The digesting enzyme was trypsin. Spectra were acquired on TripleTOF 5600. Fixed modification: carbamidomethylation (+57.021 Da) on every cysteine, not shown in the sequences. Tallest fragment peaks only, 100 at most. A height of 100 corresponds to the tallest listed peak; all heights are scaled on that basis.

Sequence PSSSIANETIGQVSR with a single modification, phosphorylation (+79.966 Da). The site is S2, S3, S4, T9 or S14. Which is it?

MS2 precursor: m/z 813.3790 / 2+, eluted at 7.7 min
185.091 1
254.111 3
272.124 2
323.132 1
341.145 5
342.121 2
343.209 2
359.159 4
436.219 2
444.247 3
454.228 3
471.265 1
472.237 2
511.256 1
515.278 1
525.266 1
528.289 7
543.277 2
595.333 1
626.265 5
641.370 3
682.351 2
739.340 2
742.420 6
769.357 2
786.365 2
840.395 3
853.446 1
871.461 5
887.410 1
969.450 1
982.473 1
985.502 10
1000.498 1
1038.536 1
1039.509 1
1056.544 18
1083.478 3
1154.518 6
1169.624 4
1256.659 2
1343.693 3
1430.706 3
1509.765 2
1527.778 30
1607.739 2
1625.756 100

Placement on S14 fits y2 at 342.121, y5 at 626.265 and y6 at 739.340; placement on T9 does not. The observation of b4 at 359.159, y5 at 626.265 and y10 at 1154.518 is consistent with S14 and inconsistent with S4. Modification at S14 explains b4 at 359.159, y5 at 626.265 and y10 at 1154.518; modification at S3 does not. So it is S14: PSSSIANETIGQVS[Phospho]R.

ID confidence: confident
Peak annotations: 185.091 b2, 254.111 b3-H2O, 272.124 b3, 341.145 b4-H2O, 342.121 y2, 343.209 y3-H3PO4, 359.159 b4, 444.247 a5, 454.228 b5-H2O, 471.265 y4-H3PO4, 472.237 b5, 515.278 a6, 525.266 b6-H2O, 528.289 y5-H3PO4, 543.277 b6, 626.265 y5, 641.370 y6-H3PO4, 739.340 y6, 742.420 y7-H3PO4, 786.365 b8, 840.395 y7, 871.461 y8-H3PO4, 887.410 b9, 969.450 y8, 982.473 b10-H2O, 985.502 y9-H3PO4, 1000.498 b10, 1039.509 b11-H2O, 1056.544 y10-H3PO4, 1083.478 y9, 1154.518 y10, 1169.624 y11-H3PO4, 1256.659 y12-H3PO4, 1343.693 y13-H3PO4, 1430.706 y14-H3PO4, 1625.756 precursor